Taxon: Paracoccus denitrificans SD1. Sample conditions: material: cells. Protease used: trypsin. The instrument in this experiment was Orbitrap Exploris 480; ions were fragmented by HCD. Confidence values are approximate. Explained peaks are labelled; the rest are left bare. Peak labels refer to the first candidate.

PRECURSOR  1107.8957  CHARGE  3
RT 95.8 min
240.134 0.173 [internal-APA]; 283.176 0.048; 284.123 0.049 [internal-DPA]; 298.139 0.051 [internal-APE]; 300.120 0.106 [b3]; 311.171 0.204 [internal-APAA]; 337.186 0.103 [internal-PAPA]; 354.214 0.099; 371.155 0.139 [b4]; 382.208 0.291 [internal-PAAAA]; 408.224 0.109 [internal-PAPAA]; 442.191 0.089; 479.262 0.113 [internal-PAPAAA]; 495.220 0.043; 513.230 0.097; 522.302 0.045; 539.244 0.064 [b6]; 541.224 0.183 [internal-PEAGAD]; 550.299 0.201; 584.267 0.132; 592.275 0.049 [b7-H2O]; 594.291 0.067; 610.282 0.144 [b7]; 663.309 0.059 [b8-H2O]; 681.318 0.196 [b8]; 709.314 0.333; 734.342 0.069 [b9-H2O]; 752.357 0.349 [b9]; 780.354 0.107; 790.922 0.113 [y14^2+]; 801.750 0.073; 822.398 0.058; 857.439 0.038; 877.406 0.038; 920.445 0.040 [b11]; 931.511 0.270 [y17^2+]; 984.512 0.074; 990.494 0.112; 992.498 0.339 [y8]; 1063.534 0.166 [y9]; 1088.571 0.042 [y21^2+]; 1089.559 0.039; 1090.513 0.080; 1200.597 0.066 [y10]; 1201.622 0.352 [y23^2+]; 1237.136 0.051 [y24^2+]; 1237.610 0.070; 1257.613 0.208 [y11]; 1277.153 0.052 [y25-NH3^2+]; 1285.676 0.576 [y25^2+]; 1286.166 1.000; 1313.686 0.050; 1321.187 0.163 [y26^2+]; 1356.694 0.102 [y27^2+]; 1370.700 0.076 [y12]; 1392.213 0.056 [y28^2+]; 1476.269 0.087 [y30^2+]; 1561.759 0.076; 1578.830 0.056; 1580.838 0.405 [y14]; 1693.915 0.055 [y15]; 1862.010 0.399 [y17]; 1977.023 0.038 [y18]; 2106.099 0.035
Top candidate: SDPAPAAAAPAPEAGADPALPLIGHAPSMQNLFR (confidence 0.99)
Explained intensity: 67%
Bonds covered: 18 of 33
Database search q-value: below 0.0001
From protein: DNA-binding transcriptional regulator NtrC (Pden_4129, A1B9J9)
Precursor neutral mass: 3320.665 Da
Order not shown by the fragments: S1-P3, P5-A6, P12-E13, A14-A16, P18-A19, P21-L22, P27-R34